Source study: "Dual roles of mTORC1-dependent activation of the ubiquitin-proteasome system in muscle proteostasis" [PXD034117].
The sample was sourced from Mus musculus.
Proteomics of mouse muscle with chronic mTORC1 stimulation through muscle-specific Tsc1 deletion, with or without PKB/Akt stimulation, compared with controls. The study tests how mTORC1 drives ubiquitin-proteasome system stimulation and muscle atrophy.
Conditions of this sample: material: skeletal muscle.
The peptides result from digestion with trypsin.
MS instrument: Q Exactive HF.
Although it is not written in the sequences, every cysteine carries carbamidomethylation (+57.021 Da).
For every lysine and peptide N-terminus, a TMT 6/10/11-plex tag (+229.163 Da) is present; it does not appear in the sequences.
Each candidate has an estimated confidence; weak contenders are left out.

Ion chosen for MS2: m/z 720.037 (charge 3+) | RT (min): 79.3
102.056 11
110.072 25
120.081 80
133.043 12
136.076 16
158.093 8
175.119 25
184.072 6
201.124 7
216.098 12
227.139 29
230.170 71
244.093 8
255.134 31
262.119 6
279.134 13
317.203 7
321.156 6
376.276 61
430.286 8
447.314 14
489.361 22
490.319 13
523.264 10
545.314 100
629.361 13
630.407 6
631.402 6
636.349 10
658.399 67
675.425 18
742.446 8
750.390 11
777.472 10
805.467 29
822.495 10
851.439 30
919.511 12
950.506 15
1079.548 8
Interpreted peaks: 102.056 -> imm. E; 120.081 -> imm. F; 133.043 -> imm. C(cam); 136.076 -> imm. Y; 158.093 -> y1-NH3; 175.119 -> y1; 201.124 -> internal-VT; 216.098 -> internal-TN; 230.170 -> cleaved tag; 262.119 -> internal-FN; 317.203 -> b1; 321.156 -> y2-NH3; 430.286 -> b2; 523.264 -> y4; 545.314 -> b3; 630.407 -> a4; 636.349 -> y5; 658.399 -> b4; 750.390 -> y6; 777.472 -> a5; 805.467 -> b5; 851.439 -> y7; 919.511 -> b6; 950.506 -> y8; 1079.548 -> b7
Possible sequences:
1. SLDLFNCEVTNLNAYR (very strong)
Modified residues: only the fixed ones
Molecular formula: C91[13C]4H149N24[15N]O30S
Theoretical neutral mass: 2157.0727 Da
Matched intensity: 68%
Bond coverage: 13 of 15
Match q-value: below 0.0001
Source protein: Acidic leucine-rich nuclear phosphoprotein 32 family member A (Anp32a, O35381)
Taxon: Mus musculus
Precursor neutral mass: 2157.089 Da
Order not shown by the fragments: N13-Y15